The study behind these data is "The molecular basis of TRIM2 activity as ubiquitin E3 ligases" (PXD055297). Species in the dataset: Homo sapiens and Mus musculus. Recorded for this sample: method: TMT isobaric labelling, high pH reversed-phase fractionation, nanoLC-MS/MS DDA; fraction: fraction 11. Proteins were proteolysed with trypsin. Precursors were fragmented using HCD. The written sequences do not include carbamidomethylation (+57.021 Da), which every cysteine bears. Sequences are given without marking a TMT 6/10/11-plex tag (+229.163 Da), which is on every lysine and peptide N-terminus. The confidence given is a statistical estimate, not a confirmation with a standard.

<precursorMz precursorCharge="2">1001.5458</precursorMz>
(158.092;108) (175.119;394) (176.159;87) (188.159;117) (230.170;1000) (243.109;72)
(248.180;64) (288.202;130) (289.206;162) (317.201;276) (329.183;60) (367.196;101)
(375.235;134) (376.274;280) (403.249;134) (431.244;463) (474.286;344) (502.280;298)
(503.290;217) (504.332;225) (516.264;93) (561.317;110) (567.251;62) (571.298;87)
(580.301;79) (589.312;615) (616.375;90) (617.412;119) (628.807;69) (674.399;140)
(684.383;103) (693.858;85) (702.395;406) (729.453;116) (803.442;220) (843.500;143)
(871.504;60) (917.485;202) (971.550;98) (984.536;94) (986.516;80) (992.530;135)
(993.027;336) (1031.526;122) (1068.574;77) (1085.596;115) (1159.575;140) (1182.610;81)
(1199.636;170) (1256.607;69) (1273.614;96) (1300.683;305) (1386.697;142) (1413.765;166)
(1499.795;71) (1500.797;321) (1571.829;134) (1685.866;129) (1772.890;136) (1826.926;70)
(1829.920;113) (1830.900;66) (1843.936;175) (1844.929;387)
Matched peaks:
y1-NH3 158.092
y1 175.119
tag ion 230.170
int(NQ) 243.109
y2 288.202
a1 289.206
b1 317.201
int(LTN) 329.183
y3 375.235
a2 403.249
b2 431.244
a3 474.286
b3 502.280
y4 503.290
a4 561.317
b4-H2O 571.298
b4 589.312
y5 616.375
a5 674.399
b5-H2O 684.383
b5 702.395
y6 729.453
b6 803.442
y7 843.500
b7 917.485
y8 971.550
precursor-H2O++ 992.530
precursor-NH3++ 993.027
b8 1031.526
y9-NH3 1068.574
y9 1085.596
b9 1159.575
y10-NH3 1182.610
y10 1199.636
b10-NH3 1256.607
b10 1273.614
y11 1300.683
b11 1386.697
y12 1413.765
b12 1499.795
y13 1500.797
y14 1571.829
y15 1685.866
Putative peptide: SNASLTNNQNLIQSLR (very high, 99%)
Matched intensity: 77%
Taxon: Mus musculus
Measured neutral mass: 2001.077 Da
Stretches of unproven order: none